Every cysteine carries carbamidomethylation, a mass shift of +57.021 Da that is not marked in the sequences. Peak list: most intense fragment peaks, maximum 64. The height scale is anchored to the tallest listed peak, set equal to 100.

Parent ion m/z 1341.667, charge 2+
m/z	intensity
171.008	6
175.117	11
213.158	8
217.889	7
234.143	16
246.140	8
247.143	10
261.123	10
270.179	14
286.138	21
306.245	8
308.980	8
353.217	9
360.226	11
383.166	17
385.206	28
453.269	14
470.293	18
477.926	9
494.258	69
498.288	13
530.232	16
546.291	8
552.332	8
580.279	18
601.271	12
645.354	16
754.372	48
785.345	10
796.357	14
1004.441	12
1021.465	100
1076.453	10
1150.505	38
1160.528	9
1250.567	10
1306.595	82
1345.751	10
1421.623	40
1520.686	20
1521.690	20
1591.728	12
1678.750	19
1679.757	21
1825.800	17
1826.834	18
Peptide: VLDGLVFLFSAVDGVEPQSETNW(kyn)R [probable]
Mods: oxidation to kynurenine on W23
Molecular formula: C121H184N30O39
Bond coverage: 13 of 23
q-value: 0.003
Species: Flavobacterium johnsoniae
Precursor neutral mass: 2681.319 Da
Stretches of unproven order: V1-L2, D3-G4, V6-F9, G14-V15, P17-Q18, S19-E20, T21-W23
Ion assignments: {"y1": 175.117, "b2": 213.158, "int. VF": 247.143, "int. GLV": 270.179, "int. LDG": 286.138, "int. LVF": 360.226, "b4": 385.206, "a5": 470.293, "b5": 498.288, "y4": 580.279, "y6": 796.357, "y8-NH3": 1004.441, "y8": 1021.465, "y9": 1150.505, "y11": 1306.595, "y12": 1421.623, "y13": 1520.686, "y13+i": 1521.690, "y14": 1591.728, "y15": 1678.750, "y15+i": 1679.757}

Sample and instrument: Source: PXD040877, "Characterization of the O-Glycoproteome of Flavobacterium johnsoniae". Species of origin: Flavobacterium johnsoniae UW101. Experimental condition: strain: UW101; material: soluble fraction; extract: SDS-PAGE gel bands, trypsin digest. Cleaved with trypsin. Instrument = Orbitrap Fusion Lumos.